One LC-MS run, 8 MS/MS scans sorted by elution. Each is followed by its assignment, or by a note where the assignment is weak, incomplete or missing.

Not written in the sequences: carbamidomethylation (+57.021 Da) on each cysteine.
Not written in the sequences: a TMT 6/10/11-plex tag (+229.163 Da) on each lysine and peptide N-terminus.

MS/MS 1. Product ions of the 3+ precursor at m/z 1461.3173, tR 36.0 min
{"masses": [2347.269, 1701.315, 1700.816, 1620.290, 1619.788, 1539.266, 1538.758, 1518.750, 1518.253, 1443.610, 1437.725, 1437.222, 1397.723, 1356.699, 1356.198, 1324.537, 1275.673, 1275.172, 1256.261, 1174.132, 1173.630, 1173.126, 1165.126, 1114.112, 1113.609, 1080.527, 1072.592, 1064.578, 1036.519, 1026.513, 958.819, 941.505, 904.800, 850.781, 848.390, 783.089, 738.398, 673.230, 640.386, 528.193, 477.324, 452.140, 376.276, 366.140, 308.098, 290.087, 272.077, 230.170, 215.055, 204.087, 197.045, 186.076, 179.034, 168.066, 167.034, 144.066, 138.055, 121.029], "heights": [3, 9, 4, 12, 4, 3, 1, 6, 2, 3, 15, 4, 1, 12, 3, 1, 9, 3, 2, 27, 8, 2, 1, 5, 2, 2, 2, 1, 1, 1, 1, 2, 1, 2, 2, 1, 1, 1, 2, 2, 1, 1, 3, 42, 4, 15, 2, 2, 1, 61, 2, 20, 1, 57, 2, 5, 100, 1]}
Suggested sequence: TIEQERN(+2236.76)ASFVYTK as its M+1 isotope
P(correct): 90%
Modified residues: an N-glycan of composition HexNAc4Hex5NeuGc2 on N7
Calculated mass: 4379.9302 Da
Cleavages seen: 3 of 13
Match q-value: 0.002
What each peak is: HexNAc fragment 138.055; HexNAc fragment 144.066; HexNAc-2H2O 168.066; HexNAc-H2O 186.076; HexNAc 204.087; whole tag 230.170; NeuGc-H2O 290.087; NeuGc 308.098; HexHexNAc 366.140; y1+ 376.276; y2+ 477.324; Hex2HexNAc 528.193; y3+ 640.386; Y1+++ 783.089; Y2+++ 850.781; Y3+++ 904.800; Y4+++ 958.819; Y0++ 1072.592; Y1++ 1174.132; Y2++ 1275.673; Y3++ 1356.699; Y4++ 1437.725; Y5++ 1518.750; Y1+ 2347.269

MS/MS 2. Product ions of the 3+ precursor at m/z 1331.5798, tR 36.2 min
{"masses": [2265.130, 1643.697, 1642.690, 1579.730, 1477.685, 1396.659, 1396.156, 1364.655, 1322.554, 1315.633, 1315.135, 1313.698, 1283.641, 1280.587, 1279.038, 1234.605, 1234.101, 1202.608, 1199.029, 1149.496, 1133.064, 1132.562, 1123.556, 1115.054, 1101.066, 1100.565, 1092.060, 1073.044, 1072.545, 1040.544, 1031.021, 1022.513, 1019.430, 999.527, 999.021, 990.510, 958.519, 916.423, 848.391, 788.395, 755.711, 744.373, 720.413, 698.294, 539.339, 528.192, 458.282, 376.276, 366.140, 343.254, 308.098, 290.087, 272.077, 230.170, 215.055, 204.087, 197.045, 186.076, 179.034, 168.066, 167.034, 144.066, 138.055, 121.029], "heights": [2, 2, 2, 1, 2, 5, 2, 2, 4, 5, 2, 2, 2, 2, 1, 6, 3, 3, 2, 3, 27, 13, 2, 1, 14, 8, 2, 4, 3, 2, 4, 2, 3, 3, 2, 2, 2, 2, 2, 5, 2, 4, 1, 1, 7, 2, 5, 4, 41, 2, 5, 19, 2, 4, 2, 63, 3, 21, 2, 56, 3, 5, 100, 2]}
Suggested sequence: LTEFTHN(+1929.67)STM(+15.99)DYK as its M+2 isotope
P(correct): 90%
Modified residues: an N-glycan of composition HexNAc4Hex5NeuGc1 on N7 and oxidation on M10
Calculated mass: 3989.7010 Da
Cleavages seen: 5 of 12
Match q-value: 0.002
Source protein: Complement factor H (Cfh, P06909)
What each peak is: HexNAc fragment 138.055; HexNAc fragment 144.066; HexNAc-2H2O 168.066; HexNAc-H2O 186.076; HexNAc 204.087; whole tag 230.170; NeuGc-H2O 290.087; NeuGc 308.098; b1+ 343.254; HexHexNAc 366.140; y1+ 376.276; Hex2HexNAc 528.192; y2+ 539.339; b4+ 720.413; b6+ 958.519; Y0++ 1031.021; Y1++ 1132.562; Y1++ M+1 1133.064; Y2++ 1234.101; Y2++ M+1 1234.605; Y3++ 1315.135; Y3++ M+1 1315.633; Y4++ 1396.156; Y4++ M+1 1396.659

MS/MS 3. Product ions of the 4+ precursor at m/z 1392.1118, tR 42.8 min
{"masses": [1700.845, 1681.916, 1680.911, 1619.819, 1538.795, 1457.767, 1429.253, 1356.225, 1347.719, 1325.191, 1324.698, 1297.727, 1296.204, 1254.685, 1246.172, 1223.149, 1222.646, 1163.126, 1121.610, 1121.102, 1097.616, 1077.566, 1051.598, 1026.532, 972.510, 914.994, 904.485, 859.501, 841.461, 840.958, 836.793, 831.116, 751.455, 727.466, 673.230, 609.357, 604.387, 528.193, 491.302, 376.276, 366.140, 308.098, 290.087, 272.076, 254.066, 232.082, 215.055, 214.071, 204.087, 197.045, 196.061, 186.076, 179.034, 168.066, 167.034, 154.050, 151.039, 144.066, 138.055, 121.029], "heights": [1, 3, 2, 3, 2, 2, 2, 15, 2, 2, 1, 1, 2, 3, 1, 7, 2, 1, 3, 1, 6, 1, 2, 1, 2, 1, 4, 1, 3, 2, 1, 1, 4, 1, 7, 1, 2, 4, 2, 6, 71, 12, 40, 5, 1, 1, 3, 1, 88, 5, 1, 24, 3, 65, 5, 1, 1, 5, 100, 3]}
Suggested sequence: ELHHLQEQN(+3055.04)VSNVFLDK as its M+2 isotope
P(correct): 90%
Modified residues: an N-glycan of composition HexNAc5Hex6Fuc1NeuGc3 on N9
Calculated mass: 5562.3965 Da
Cleavages seen: 7 of 16
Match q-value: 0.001
Source protein: Ceruloplasmin (Cp, Q61147)
What each peak is: HexNAc fragment 138.055; HexNAc fragment 144.066; HexNAc-2H2O 168.066; HexNAc-H2O 186.076; HexNAc 204.087; NeuGc-H2O 290.087; NeuGc 308.098; HexHexNAc 366.140; y1+ 376.276; y2+ 491.302; Hex2HexNAc 528.193; y3+ 604.387; b3+ 609.357; y4+ 751.455; Y0+++ 836.793; b5+ 859.501; Y1+++ 904.485; y7+ 1051.598; Y0++ 1254.685; Y1++ 1356.225; Y1+Fuc++ 1429.253; b10+ 1457.767; Y3++ 1538.795; Y4++ 1619.819; Y5++ 1700.845

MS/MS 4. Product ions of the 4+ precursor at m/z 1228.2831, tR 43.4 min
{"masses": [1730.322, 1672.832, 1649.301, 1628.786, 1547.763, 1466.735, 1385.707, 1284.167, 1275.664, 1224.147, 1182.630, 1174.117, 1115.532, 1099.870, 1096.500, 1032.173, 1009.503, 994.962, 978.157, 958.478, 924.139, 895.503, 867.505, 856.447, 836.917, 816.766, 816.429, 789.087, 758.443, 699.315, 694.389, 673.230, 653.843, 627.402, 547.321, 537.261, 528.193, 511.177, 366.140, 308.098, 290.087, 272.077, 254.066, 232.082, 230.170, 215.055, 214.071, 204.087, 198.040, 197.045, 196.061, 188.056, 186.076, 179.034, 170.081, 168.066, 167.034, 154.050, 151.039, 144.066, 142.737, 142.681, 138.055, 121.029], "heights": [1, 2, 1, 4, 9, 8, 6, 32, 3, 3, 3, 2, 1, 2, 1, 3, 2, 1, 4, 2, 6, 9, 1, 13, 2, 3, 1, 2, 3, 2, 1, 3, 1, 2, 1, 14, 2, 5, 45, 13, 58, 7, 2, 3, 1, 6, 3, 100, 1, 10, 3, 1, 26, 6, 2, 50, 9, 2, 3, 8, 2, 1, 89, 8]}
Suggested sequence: LGVQMHPGQEIHN(+2543.85)FTLTGR as its M+2 isotope
P(correct): 90%
Modified residues: an N-glycan of composition HexNAc4Hex5NeuGc3 on N13
Calculated mass: 4907.0897 Da
Cleavages seen: 6 of 18
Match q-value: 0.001
Source protein: Leukemia inhibitory factor receptor (Lifr, P42703)
What each peak is: HexNAc fragment 138.055; HexNAc fragment 144.066; HexNAc-2H2O 168.066; HexNAc-H2O 186.076; HexNAc 204.087; whole tag 230.170; NeuGc-H2O 290.087; NeuGc 308.098; HexHexNAc 366.140; Hex2HexNAc 528.193; y5+ 547.321; b4+ 627.402; b10++ 653.843; y6+ 694.389; b5+ 758.443; Y1+++ 856.447; a6+ 867.505; b6+ 895.503; Y2+++ 924.139; Y3+++ 978.157; Y4+++ 1032.173; Y0++ 1182.630; Y1++ 1284.167; Y2++ 1385.707; Y3++ 1466.735; Y4++ 1547.763; Y5++ 1628.786

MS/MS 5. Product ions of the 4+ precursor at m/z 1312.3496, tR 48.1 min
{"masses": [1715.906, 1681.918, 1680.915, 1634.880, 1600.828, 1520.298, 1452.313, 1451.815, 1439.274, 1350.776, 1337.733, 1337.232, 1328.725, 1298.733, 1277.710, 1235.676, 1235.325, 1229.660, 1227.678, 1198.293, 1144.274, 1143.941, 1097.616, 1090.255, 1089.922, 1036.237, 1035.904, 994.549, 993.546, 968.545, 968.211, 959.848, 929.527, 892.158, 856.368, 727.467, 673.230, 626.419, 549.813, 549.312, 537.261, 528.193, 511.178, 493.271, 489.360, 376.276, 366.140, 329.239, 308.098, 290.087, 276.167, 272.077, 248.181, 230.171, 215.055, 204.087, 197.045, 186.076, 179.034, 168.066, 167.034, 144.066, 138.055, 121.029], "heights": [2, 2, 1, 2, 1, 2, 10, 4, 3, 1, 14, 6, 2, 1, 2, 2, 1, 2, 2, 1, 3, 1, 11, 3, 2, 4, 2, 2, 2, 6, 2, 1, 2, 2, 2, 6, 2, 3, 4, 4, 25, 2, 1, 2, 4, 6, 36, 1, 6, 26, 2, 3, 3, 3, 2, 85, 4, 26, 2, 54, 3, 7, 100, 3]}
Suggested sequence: VNLSFPSAQSLPASDTHLK plus an N-glycan near 2774 Da; its composition is open, taking the precursor as the M+2 isotope peak
P(correct): 90%
What each peak is: HexNAc fragment 138.055; HexNAc fragment 144.066; HexNAc-2H2O 168.066; HexNAc-H2O 186.076; HexNAc 204.087; whole tag 230.171; b1+ 329.239; HexHexNAc 366.140; y1+ 376.276; y2+ 489.360; Hex2HexNAc 528.193; y8++ 549.312; y8++ M+1 549.813; y3+ 626.419; y4+ 727.467; y6+ 929.527; y8+ 1097.616; Y1++ 1337.232; Y1++ M+1 1337.733; Y4++ 1600.828; y14+ 1680.915; y14+ M+1 1681.918

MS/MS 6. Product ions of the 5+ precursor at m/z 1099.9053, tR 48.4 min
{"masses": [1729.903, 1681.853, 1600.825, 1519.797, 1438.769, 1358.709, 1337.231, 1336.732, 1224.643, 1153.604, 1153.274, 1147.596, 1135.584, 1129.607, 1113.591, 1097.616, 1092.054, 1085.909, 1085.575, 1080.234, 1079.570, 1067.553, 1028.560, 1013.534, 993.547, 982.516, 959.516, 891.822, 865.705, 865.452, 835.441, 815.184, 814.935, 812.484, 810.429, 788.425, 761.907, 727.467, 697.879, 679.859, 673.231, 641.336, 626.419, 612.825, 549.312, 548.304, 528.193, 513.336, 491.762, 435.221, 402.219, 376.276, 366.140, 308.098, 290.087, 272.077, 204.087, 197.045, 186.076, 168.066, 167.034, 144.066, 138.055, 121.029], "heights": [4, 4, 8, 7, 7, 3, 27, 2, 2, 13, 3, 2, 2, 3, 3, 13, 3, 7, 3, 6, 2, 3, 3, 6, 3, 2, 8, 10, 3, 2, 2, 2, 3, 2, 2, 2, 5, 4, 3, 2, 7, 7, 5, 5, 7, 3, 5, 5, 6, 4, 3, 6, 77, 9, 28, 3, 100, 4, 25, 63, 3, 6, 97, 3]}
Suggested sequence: GDTHTQILEGLQFNLTQTSEADIHK carrying about 2239 Da of N-glycan of unsettled composition, taking the precursor as the M+2 isotope peak
P(correct): 90%
What each peak is: HexNAc fragment 138.055; HexNAc fragment 144.066; HexNAc-2H2O 168.066; HexNAc-H2O 186.076; HexNAc 204.087; HexHexNAc 366.140; y1+ 376.276; b2+ 402.219; b6++ 435.221; b7++ 491.762; y2+ 513.336; Hex2HexNAc 528.193; b8++ 548.304; b9++ 612.825; y3+ 626.419; b10++ 641.336; y10++ 679.859; b11++ 697.879; b12++ 761.907; y5+ 812.484; b13++ 835.441; b7+ 982.516; y7+ 1028.560; Y0+++ 1085.575; Y0+++ M+1 1085.909; y8+ 1129.607; Y1+++ 1153.274; b9+ 1224.643; y10+ 1358.709

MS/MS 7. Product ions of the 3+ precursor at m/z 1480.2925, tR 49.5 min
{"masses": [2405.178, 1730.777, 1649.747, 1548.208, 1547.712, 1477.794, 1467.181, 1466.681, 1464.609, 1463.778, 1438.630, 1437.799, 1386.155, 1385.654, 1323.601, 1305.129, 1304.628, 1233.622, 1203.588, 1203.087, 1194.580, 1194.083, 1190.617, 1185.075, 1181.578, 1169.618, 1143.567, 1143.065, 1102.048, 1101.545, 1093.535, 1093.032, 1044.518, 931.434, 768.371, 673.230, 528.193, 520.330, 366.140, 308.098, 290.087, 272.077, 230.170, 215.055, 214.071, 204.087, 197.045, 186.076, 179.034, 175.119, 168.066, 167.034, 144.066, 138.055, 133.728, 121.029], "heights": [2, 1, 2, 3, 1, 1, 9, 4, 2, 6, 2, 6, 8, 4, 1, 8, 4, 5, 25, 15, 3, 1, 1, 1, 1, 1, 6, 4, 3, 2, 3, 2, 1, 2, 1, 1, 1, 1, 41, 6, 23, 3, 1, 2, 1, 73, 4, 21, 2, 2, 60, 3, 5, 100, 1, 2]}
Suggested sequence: N(+2236.76)NSESFLHLYMYEVAR
P(correct): 90%
Modified residues: an N-glycan of composition HexNAc4Hex5NeuGc2 on N1
Calculated mass: 4437.8401 Da
Precursor error: +3.5 ppm
Cleavages seen: 5 of 15
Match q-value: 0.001
Source protein: Afamin (Afm, O89020)
What each peak is: HexNAc fragment 138.055; HexNAc fragment 144.066; HexNAc-2H2O 168.066; y1+ 175.119; HexNAc-H2O 186.076; HexNAc 204.087; whole tag 230.170; NeuGc-H2O 290.087; NeuGc 308.098; HexHexNAc 366.140; Hex2HexNAc 528.193; y6+ 768.371; y7+ 931.434; y8+ 1044.518; Y0++ 1101.545; Y0++ M+1 1102.048; y9+ 1181.578; Y1++ 1203.087; Y1++ M+1 1203.588; Y2++ 1304.628; Y2++ M+1 1305.129; Y3++ 1385.654; Y3++ M+1 1386.155; Y4++ 1466.681; Y4++ M+1 1467.181; Y5++ 1547.712; Y5++ M+1 1548.208; Y1+ 2405.178

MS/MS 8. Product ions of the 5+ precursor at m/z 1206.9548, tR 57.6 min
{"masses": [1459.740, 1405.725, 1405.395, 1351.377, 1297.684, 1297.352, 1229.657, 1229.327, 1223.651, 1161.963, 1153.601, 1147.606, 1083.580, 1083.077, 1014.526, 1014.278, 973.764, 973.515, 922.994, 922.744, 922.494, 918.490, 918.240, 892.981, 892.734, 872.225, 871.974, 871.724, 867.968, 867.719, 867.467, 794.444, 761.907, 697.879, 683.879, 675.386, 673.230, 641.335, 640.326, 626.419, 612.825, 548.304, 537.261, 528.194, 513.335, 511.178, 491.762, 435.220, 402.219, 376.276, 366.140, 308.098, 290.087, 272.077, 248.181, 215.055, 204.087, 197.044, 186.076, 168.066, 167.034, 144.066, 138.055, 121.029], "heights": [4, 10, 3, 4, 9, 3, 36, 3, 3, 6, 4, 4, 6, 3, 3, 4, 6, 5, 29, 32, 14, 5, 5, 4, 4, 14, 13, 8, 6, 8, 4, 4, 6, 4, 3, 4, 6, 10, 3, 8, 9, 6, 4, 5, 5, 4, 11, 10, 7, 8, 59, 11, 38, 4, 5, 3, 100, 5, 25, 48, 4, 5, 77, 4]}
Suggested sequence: unidentified

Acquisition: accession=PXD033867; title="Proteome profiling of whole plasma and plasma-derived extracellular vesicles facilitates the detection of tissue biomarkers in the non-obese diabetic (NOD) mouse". This sample is of Mus musculus origin. Plasma from pre-diabetic NOD mice (a type 1 diabetes model) was profiled as whole depleted plasma and as plasma-derived extracellular vesicle fractions. The aim was to test whether parallel analysis increases proteome depth and helps find tissue-enriched proteins. Sample conditions: strain: NOD; fraction: HiRIEF fraction 01. Digestion of the proteins employed trypsin. Precursors were fragmented using HCD; instrument: Q Exactive HF.